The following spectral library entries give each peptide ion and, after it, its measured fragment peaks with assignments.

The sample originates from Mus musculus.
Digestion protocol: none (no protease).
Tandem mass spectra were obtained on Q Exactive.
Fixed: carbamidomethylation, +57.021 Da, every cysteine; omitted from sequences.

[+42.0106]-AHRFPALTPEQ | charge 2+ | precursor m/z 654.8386
[1363.585,61]; [1309.681,327]; [1290.635,72]; [1211.687,56]; [1162.598,203] = b10
[1134.600,114] = a10; [1058.558,47] = y9; [1051.044,51]; [1037.499,126]; [1033.550,62] = b9
[1015.549,49] = b9-H2O; [936.506,625] = b8; [918.492,999] = b8-H2O; [908.509,378] = a8; [892.479,534]
[873.471,117]; [864.485,56]; [835.457,479] = b7; [831.411,64]; [807.463,275] = a7
[722.372,430] = b6; [694.379,108] = a6; [642.319,55]; [554.283,159] = b4; [537.255,106] = b4-NH3
[526.284,79] = a4; [474.219,169] = y4; [407.214,224] = b3; [390.186,80] = b3-NH3; [373.171,943] = y3
[356.150,53]; [355.161,136] = y3-H2O; [328.149,54] = internal TPE; [311.144,48]; [302.150,62]
[283.104,54]; [276.119,94] = y2; [272.171,65]; [258.108,245] = y2-H2O; [244.128,48]
[241.081,76]; [240.134,48]; [240.097,48]; [229.154,87]; [227.102,688] = internal PE
[226.118,53]; [215.138,77] = internal LT; [211.144,48]; [201.123,96]; [199.107,344] = internal TP
[186.123,79]; [175.119,48]; [171.112,72] = internal TP-CO; [166.086,58]; [147.113,55]
[147.076,554] = y1; [136.075,114]; [130.086,57]; [130.050,240] = y1-NH3; [129.102,404]
[120.081,217] = Imm-F; [110.071,224] = Imm-H; [102.055,134] = Imm-E; [101.071,93] = Imm-Q
Assignment confidence: 99%

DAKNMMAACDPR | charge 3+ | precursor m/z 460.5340
[1191.643,40]; [1160.568,41]; [1152.589,213]; [1136.597,137]; [1088.589,221]
[995.532,221]; [989.503,40]; [814.431,46]; [805.398,41]; [703.388,92]
[692.348,91]; [691.359,44]; [691.281,50] = b6; [689.298,122] = y6; [644.308,41]
[632.333,46]; [625.328,87]; [618.262,95] = y5; [617.332,48]; [593.325,114]
[570.297,85]; [560.246,172] = b5; [547.224,63] = y4; [543.219,64] = b5-NH3; [532.252,80] = a5
[439.567,128]; [429.203,42] = b4; [311.145,52]; [308.147,36]; [300.154,37]
[272.171,999] = y2; [260.196,38]; [255.144,52] = y2-NH3; [243.131,46]; [242.629,36]
[227.102,36]; [216.097,42]; [215.138,104]; [201.124,127]; [200.139,42]
[199.180,84]; [197.128,61]; [187.143,96]; [187.107,58]; [185.164,51]
[175.118,202] = y1; [173.128,230]; [169.133,83]; [159.112,52]; [159.077,59] = a2
[147.112,81]; [147.076,56]; [143.118,54]; [136.075,141]; [133.043,48] = Imm-C(cam)
[132.102,51]; [129.102,437]; [120.081,139]; [116.071,74]; [115.086,79]
[110.072,133]; [104.053,311] = Imm-M; [102.055,66]; [101.071,77]
Assignment confidence: 99%

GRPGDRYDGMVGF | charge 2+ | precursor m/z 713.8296
[1426.647,999] = precursor; [1408.623,26]; [1339.663,12]; [1279.580,91]; [1261.568,21] = b12
[1213.530,80] = y11; [1204.546,18] = b11; [1187.519,18] = b11-NH3; [1176.558,23] = a11; [1105.477,19] = b10
[1088.453,42] = b10-NH3; [1012.458,11]; [957.415,26] = b9-NH3; [944.426,37] = y8; [917.432,162]
[768.412,11]; [709.366,12]; [704.291,12]; [639.327,11] = b6; [539.247,17]
[483.230,34] = b5; [226.118,11]; [223.107,21] = y2; [214.130,38] = b2; [197.103,55] = b2-NH3
[166.086,18] = y1; [159.091,31]; [136.075,23] = Imm-Y; [129.102,81]; [120.081,35] = Imm-F
[110.071,36]; [104.053,17] = Imm-M; [102.055,12]
Assignment confidence: 99%

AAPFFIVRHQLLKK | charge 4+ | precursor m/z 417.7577
[1525.936,528] = y12; [1507.909,179]; [1428.878,493] = y11; [1300.786,72]; [1281.812,637] = y10
[1263.793,54]; [1153.677,161]; [1138.645,109]; [1135.708,43]; [1134.740,329] = y9
[1117.718,43] = y9-NH3; [1093.612,205]; [1040.582,185]; [1025.582,167]; [1021.647,161]
[1007.611,158]; [946.532,999]; [928.511,125]; [897.513,76]; [894.532,156]
[869.507,48]; [866.537,32]; [849.490,303]; [836.406,64]; [833.463,227]
[792.473,50]; [781.445,125]; [768.318,107]; [747.462,54]; [678.429,41]
[634.385,36]; [631.266,60]; [515.366,50]; [392.193,54] = internal PFF; [388.290,39] = y3
[338.181,79]; [317.218,35]; [295.143,54]; [288.134,39]; [275.207,88] = y2
[269.124,38]; [267.148,110]; [259.165,128]; [257.196,34] = y2-H2O; [245.128,162]
[242.185,66]; [233.165,47]; [225.098,36]; [217.133,408]; [204.134,78]
[203.103,34]; [187.144,38]; [175.118,41]; [159.076,50]; [155.081,37]
[147.112,151] = y1; [143.081,228] = b2; [136.076,60]; [131.081,74]; [129.102,640] = y1-H2O
[120.081,765] = Imm-F; [115.087,382] = a2; [113.071,39]; [110.071,124] = Imm-H
Assignment confidence: 99%

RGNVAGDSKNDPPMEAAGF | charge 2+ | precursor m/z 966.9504
[2313.089,46]; [2285.099,17]; [1932.869,999]; [1914.854,75]; [1785.812,24]
[1767.802,90] = b18; [1710.785,274] = b17; [1692.768,40] = b17-H2O; [1682.781,22] = a17; [1639.738,101] = b16
[1621.721,44] = b16-H2O; [1594.726,24]; [1568.706,202] = b15; [1554.742,34]; [1550.689,40] = b15-H2O
[1471.658,26]; [1439.654,99] = b14; [1363.664,20]; [1263.561,48] = y12; [1211.570,59] = b12
[1185.553,36]; [1152.537,21]; [1140.537,21]; [1114.524,927] = b11; [1097.501,97] = b11-NH3
[1096.513,43] = b11-H2O; [1042.538,28]; [999.494,59] = b10; [957.940,22] = precursor-H2O(2+); [885.447,58] = b9
[820.875,31]; [819.368,805] = y8; [801.357,28] = y8-H2O; [774.381,23]; [757.357,43] = b8
[722.317,49] = y7; [712.298,17]; [672.306,22]; [670.324,289] = b7; [654.292,36]
[653.299,23] = b7-NH3; [597.270,78] = internal PPMEAA; [569.274,21]; [555.300,21] = b6; [526.232,84] = internal PPMEA
[500.212,17] = internal PMEAA; [498.284,46]; [472.222,22]; [455.194,126] = internal PPME; [429.178,30] = internal PMEA
[427.240,39] = b4; [401.202,16]; [399.244,22] = a4; [384.187,22]; [358.142,41] = internal PME
[326.152,45] = internal PPM; [229.100,22] = internal PM; [223.107,38] = y2; [212.139,33]; [166.086,36] = y1
[159.076,32]; [129.102,23]; [120.081,30] = Imm-F; [104.053,18] = Imm-M
Assignment confidence: 99%